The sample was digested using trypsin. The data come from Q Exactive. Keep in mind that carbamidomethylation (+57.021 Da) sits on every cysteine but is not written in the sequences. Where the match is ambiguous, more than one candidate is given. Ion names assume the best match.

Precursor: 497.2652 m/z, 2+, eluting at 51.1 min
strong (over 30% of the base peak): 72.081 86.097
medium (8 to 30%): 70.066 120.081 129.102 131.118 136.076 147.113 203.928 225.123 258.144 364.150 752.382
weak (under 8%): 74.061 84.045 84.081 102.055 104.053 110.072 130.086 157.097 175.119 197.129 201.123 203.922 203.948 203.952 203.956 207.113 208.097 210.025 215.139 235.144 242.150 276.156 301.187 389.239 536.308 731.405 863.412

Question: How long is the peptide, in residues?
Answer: 8 residues long.

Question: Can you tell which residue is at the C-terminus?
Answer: Lysine, written K.

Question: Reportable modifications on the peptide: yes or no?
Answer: No, none to report.

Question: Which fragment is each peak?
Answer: Imm-T 74.061, Imm-E-H2O 84.045, Imm-K-NH3 84.081, Imm-L/I 86.097, Imm-E 102.055, Imm-F 120.081, y1-H2O 129.102, y1-NH3 130.086, y1 147.113, b2-NH3 225.123, b2 242.150, y2-H2O 258.144, y2 276.156, TDF internal 364.150, y3 389.239, y4 536.308, y6 752.382, y7-NH3 863.412

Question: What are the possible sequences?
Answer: LQTDFIEK - 99%

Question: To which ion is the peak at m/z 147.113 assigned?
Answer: m/z 147.113 is labelled y1, which refers to the last residue (K), charge 1+.

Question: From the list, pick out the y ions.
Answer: y1, y2, y3, y4 and y6.